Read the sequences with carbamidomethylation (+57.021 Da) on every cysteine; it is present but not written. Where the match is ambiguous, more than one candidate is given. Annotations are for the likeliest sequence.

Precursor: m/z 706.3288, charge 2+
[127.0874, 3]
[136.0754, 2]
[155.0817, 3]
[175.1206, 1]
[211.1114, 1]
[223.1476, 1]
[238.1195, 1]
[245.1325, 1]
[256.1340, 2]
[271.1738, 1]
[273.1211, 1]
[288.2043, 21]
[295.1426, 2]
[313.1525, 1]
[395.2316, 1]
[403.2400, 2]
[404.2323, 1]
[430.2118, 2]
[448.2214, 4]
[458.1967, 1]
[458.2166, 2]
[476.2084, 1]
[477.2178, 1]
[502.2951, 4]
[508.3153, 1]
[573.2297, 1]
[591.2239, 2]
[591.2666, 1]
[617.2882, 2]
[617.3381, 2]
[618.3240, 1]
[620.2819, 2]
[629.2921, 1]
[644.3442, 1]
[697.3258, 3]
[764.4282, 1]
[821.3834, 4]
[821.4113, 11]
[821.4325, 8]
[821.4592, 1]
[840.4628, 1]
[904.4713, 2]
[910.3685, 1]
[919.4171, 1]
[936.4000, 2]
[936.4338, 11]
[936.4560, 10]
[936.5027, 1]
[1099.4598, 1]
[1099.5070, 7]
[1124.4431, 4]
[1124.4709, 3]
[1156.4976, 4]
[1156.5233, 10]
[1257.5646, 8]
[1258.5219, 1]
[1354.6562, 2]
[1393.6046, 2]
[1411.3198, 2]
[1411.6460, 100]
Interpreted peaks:
y1 +R 175.1206
y2 +L 288.2043
y4 +VD 502.2951
y7 +GFD 821.4113
y8 +D 936.4338
y9 +Y 1099.5070
y10 +G 1156.5233
y11 +T 1257.5646
y11(2+) 629.2921
b2 +GP 155.0817
b3 +T 256.1340
b4 +G 313.1525
b5 +Y 476.2084
b9 910.3685
b11 +VD 1124.4431
y2-NH3 271.1738
y8-NH3 919.4171
y11-H2O(2+) 620.2819
b3-H2O 238.1195
b4-H2O 295.1426
b5-H2O 458.1967
b6-H2O 573.2297
a2 127.0874
a5 448.2214
p-H2O(2+) 697.3258
p 1411.6460
imm(Y) 136.0754
Sequence: GPTGYDGFDVDLR
Confidence in the match: firm, 99%
Monoisotopic mass: 1410.6416 Da | Error: +1.1 ppm | Matched intensity: 75% | Bond coverage: 8 of 12 | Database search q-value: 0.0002

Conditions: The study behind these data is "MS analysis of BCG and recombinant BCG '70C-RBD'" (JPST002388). Recorded for this sample: organism: Mycobacterium bovis BCG; medium: Sauton medium; extract: SDS-PAGE gel band, in-gel trypsin digest. Protease for the digest: trypsin. The instrument was TripleTOF 5600.